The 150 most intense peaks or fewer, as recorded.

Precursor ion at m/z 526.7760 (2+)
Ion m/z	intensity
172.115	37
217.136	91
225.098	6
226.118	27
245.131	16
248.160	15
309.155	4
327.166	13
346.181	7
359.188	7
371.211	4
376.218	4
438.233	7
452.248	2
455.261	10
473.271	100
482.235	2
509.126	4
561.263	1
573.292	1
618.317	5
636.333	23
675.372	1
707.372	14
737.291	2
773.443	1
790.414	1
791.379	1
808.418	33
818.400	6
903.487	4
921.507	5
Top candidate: MLTAYPQTK [99%]
Modified residues: none; Formula: C47H77N11O14S; Calculated monoisotopic mass: 1051.5372 Da; Precursor mass error: +0.2 ppm; Share of listed intensity explained: 84%; Neutral mass: 1051.537 Da
Peak identities:
- a2, 217.136
- internal PQ, 226.118
- b2, 245.131
- y2, 248.160
- internal PQT-H2O, 309.155
- internal PQT, 327.166
- b3, 346.181
- y3-NH3, 359.188
- y3, 376.218
- y8-H2O 2+, 452.248
- y4-H2O, 455.261
- y4, 473.271
- y5-H2O, 618.317
- y5, 636.333
- y6, 707.372
- y7-H2O, 790.414
- y7, 808.418
- y8-H2O, 903.487
- y8, 921.507

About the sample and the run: Derived from Salmo salar. The sample: material: blood plasma. Enzymatic digestion was performed using trypsin. Instrument | Q Exactive.